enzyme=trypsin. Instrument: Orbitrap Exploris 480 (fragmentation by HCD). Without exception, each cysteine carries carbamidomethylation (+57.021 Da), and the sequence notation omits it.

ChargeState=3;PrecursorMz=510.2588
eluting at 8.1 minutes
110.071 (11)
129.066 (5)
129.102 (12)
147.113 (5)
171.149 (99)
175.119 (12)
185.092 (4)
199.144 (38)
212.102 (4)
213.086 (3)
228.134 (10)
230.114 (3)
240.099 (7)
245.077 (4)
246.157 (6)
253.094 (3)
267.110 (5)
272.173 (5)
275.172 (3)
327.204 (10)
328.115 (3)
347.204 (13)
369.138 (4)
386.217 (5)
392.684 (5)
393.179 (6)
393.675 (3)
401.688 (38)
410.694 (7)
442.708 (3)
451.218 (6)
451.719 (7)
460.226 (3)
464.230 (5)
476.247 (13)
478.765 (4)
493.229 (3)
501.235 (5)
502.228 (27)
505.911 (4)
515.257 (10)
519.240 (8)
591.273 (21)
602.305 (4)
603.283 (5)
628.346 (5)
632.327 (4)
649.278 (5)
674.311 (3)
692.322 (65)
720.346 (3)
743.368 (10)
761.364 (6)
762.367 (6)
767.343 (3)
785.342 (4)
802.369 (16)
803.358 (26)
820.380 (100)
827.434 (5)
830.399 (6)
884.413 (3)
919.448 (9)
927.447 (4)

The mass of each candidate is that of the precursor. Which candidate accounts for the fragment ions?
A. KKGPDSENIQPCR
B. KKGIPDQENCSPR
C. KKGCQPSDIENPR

(C)
b and y ions matched: 3 for A, 4 for B and 12 for C.

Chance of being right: 0.99
Interpreted peaks:
175.119 → y1
272.173 → y2
386.217 → y3
515.257 → y4
628.346 → y5
743.368 → y6
830.399 → y7
927.447 → y8
464.230 → y8++
129.102 → b2++
602.305 → b5
451.218 → b8++
692.322 → y12-NH3++
442.708 → b8-NH3++
451.719 → b8++ M+1